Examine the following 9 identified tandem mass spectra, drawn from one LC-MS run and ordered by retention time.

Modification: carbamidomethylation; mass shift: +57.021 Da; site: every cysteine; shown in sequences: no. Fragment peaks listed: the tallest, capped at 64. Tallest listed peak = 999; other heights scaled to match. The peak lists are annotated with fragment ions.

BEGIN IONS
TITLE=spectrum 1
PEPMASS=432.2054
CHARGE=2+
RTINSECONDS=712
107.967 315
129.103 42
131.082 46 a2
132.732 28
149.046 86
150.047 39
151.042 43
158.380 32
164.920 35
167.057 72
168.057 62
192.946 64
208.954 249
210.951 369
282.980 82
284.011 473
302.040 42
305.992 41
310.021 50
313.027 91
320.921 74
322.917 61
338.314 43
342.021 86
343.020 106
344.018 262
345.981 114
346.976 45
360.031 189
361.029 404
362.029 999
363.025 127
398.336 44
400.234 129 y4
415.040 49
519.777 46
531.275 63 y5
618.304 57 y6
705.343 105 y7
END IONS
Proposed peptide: ASSSMGAPR
ID confidence: highly likely
Runners-up: none close
Calculated mass: 862.3967 Da
Error: -0.5 ppm
From protein: Zinc finger CCCH domain-containing protein 7B (ZC3H7B, Q9UGR2)
Position in protein: 674-682

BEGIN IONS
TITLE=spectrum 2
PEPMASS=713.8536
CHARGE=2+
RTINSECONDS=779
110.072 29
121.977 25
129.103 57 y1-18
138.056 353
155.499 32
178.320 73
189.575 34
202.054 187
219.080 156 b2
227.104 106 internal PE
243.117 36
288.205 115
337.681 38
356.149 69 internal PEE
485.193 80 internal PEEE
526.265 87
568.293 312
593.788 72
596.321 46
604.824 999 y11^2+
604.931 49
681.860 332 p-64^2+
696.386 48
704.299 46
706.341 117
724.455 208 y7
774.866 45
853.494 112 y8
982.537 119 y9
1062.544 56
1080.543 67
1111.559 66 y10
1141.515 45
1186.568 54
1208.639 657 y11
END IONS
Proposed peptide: AM(ox)PEEEPVRGPAK
ID confidence: highly likely
Runners-up: none close
Calculated mass: 1425.6922 Da
Error: +0.3 ppm
From protein: Probable ATP-dependent RNA helicase DDX27 (DDX27, Q96GQ7)
Position in protein: 695-707

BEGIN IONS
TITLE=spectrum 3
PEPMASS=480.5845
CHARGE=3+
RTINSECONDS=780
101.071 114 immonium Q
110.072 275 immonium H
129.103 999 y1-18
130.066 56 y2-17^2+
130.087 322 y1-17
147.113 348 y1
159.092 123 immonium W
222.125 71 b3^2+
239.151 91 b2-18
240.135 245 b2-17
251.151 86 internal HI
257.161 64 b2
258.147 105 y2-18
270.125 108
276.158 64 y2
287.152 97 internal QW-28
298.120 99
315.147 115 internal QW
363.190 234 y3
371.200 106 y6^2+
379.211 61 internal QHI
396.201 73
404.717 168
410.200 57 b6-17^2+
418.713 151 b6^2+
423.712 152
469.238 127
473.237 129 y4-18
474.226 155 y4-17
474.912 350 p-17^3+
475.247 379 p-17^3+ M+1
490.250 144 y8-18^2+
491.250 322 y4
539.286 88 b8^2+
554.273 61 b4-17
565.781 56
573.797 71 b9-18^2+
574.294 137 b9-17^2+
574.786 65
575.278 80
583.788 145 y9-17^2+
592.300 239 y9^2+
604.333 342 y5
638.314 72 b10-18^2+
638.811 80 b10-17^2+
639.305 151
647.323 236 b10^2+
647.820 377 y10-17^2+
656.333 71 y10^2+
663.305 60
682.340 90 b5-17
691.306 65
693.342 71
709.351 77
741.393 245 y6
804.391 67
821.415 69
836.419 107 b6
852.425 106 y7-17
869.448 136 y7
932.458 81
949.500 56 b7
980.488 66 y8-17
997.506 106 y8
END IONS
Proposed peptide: KQWQQHIQSEK
ID confidence: almost certain
Runners-up: none close
Calculated mass: 1438.7317 Da
Error: -0.0 ppm
From protein: Zinc finger CCCH domain-containing protein 7B (ZC3H7B, Q9UGR2)
Position in protein: 855-865

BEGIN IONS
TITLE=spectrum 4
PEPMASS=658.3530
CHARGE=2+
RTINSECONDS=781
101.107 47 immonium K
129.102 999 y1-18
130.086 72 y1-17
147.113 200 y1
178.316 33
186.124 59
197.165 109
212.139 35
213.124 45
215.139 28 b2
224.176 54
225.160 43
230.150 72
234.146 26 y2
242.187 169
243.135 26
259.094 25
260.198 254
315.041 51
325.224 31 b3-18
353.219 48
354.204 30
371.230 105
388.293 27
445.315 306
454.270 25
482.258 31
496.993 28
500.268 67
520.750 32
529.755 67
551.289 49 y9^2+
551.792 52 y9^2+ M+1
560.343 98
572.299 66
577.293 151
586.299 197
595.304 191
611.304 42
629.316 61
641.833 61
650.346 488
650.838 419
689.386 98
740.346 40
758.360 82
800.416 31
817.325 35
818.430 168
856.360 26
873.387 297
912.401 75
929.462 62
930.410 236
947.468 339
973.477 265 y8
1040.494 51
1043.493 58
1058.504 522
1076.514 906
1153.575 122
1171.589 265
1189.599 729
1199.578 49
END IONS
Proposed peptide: ITKPNVYHESK
ID confidence: highly likely
Runners-up: none close
Calculated mass: 1314.6932 Da
Error: -1.3 ppm
From protein: Double-stranded RNA-specific editase 1 (ADARB1, P78563)
Position in protein: 692-702
Probable co-eluting peptide: KLEEEEDGKLK [z=2] - b2 242.187, y2 260.198, b3 371.230, y3 388.293, y4 445.315, y5 560.343, b5 629.316, y6 689.386, b6 758.360, y7 818.430, b7 873.387, b8 930.410, y8 947.468, b9 1058.504, y9 1076.514, b10 1171.589, y10 1189.599

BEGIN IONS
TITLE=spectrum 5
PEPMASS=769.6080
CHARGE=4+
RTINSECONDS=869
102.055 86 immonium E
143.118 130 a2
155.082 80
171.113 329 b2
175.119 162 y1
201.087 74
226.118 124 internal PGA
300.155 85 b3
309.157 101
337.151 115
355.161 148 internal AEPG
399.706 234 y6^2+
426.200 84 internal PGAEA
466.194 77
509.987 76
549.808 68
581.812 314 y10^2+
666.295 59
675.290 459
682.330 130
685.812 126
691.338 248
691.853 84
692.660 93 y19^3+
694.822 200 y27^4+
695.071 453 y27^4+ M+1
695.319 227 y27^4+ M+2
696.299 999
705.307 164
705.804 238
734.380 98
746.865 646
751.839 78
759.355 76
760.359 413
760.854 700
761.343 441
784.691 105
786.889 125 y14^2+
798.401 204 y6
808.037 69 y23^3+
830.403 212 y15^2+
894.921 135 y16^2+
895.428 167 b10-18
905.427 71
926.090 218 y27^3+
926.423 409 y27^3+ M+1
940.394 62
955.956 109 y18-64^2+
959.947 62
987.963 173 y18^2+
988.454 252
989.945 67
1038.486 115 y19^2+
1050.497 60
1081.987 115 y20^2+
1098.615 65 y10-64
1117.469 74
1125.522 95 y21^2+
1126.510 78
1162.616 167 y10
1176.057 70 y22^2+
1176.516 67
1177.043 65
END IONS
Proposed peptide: VAEPGAEATSSTGEESGSEHPPAVPM(ox)HNKR
ID confidence: highly likely
Runners-up: none close
Calculated mass: 3074.4000 Da
Error: +1.0 ppm
From protein: Ribosomal RNA processing protein 1 homolog B (RRP1B, Q14684)
Position in protein: 443-472

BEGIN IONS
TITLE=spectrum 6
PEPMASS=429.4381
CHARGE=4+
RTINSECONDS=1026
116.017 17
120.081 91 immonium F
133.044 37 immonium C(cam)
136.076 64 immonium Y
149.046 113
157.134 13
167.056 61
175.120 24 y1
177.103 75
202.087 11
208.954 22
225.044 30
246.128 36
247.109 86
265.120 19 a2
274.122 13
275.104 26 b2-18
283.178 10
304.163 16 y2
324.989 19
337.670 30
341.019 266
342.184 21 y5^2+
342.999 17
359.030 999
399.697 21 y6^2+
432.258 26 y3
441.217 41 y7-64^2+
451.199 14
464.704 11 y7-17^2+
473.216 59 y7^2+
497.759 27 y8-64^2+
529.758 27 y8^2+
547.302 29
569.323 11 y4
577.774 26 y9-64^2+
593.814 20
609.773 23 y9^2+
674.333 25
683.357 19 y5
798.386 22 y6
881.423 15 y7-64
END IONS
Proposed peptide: EYGFCIM(ox)DNHKER
ID confidence: almost certain
Runners-up: none close
Calculated mass: 1713.7239 Da
Error: -0.4 ppm
From protein: DNA topoisomerase 1 (TOP1, P11387)
Position in protein: 337-349

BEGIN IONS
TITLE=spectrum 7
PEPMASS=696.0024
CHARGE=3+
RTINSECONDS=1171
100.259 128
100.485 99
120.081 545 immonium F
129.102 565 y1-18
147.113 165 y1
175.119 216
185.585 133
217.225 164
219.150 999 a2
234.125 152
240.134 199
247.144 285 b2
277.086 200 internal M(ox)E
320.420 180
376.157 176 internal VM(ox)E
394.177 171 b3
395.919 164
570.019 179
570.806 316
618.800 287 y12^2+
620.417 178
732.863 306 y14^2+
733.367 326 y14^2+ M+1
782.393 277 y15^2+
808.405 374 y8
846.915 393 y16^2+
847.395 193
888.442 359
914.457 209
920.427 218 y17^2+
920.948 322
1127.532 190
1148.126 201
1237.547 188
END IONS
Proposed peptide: FVM(ox)EVEVDGQKFQGAGSNK
ID confidence: highly likely
Runners-up: none close
Calculated mass: 2084.9837 Da
Error: +0.8 ppm
From protein: Interleukin enhancer-binding factor 3 (ILF3, Q12906)
Position in protein: 555-573

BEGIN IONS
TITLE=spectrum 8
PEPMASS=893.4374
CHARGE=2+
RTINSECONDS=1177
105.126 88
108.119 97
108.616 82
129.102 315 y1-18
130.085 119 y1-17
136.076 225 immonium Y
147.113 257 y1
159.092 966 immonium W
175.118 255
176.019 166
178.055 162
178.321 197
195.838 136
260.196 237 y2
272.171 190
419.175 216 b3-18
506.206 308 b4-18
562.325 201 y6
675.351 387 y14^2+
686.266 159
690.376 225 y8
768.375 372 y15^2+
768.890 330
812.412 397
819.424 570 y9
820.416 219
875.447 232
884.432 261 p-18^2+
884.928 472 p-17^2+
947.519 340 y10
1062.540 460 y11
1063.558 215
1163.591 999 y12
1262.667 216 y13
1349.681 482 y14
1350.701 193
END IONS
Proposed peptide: YSWSVTDKEGAGSSALK
ID confidence: almost certain
Runners-up: none close
Calculated mass: 1784.8581 Da
Error: +1.2 ppm
From protein: Spermatid perinuclear RNA-binding protein (STRBP, Q96SI9)
Position in protein: 340-356

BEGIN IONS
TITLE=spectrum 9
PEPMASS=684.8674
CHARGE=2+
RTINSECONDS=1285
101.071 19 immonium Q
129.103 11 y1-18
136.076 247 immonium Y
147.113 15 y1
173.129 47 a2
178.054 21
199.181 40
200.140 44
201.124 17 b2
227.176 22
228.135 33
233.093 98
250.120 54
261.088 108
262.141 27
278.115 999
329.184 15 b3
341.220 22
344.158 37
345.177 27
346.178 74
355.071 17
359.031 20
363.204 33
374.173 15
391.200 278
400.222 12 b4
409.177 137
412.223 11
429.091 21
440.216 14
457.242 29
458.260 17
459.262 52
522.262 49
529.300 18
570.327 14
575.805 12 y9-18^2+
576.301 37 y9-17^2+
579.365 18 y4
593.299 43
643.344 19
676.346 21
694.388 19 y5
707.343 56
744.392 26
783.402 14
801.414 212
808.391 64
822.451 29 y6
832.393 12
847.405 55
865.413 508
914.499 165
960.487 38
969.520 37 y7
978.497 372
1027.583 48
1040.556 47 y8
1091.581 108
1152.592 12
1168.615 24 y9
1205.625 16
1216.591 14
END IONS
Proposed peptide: SLQAFQDYIRK
ID confidence: highly likely
Runners-up: none close
Calculated mass: 1367.7197 Da
Error: +0.4 ppm
From protein: Antiviral innate immune response receptor RIG-I (RIGI, O95786)
Position in protein: 8-18
Probable co-eluting peptide: YNILGTNAIM(ox)DK [z=2] - y2 262.141, b2 278.115, b3 391.200, y3 409.177, y4 522.262, y5 593.299, y6 707.343, y7 808.391, y8 865.413, y9 978.497, y10 1091.581, y11 1205.625

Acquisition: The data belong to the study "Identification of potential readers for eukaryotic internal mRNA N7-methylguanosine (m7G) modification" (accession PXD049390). The sample is from Homo sapiens. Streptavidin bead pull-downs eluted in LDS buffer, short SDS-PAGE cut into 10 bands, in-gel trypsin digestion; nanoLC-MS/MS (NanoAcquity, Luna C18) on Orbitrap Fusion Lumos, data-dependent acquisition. Experimental condition: strain: HepG2; material: cell lysate; extract: biotinylated RNA probe streptavidin pull-down; fraction: gel band 03. The peptides come from proteins digested with trypsin. The measurements were made on Orbitrap Fusion Lumos.